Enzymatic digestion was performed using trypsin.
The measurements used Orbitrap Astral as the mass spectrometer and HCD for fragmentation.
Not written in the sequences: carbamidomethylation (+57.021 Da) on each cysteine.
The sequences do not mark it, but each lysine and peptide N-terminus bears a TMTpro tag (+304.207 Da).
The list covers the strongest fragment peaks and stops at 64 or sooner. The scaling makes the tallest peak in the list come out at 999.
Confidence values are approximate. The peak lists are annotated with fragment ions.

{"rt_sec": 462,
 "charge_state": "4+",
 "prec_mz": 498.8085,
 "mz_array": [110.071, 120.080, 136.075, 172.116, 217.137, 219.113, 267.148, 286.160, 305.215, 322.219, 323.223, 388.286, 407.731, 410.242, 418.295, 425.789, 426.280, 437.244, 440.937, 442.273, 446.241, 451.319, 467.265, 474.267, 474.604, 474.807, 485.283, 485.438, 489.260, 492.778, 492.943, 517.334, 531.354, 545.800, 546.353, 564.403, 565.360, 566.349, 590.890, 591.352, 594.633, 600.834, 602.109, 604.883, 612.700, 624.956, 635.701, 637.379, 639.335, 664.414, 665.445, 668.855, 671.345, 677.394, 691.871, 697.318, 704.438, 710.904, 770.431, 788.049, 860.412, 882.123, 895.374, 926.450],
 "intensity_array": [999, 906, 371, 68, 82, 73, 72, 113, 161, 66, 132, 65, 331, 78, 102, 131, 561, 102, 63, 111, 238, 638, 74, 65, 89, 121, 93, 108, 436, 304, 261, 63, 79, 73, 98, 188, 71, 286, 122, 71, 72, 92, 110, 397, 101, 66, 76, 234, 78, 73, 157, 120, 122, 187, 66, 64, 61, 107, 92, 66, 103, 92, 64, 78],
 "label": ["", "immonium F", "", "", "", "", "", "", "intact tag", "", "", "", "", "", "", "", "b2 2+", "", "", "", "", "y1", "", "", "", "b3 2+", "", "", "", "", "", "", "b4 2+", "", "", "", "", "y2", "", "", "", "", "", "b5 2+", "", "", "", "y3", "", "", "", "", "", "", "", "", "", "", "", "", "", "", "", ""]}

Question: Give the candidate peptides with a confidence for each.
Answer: NKPLFFADK (very high, 99%)

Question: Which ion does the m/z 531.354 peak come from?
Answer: The peak at m/z 531.354 is b4 2+: the first 4 residues (NKPL), charge 2+.

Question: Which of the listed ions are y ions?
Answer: y1, y2 and y3.

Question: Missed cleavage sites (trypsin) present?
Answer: No.

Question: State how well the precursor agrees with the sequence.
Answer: From the calculated m/z, 498.8079, an error of +1.2 ppm follows.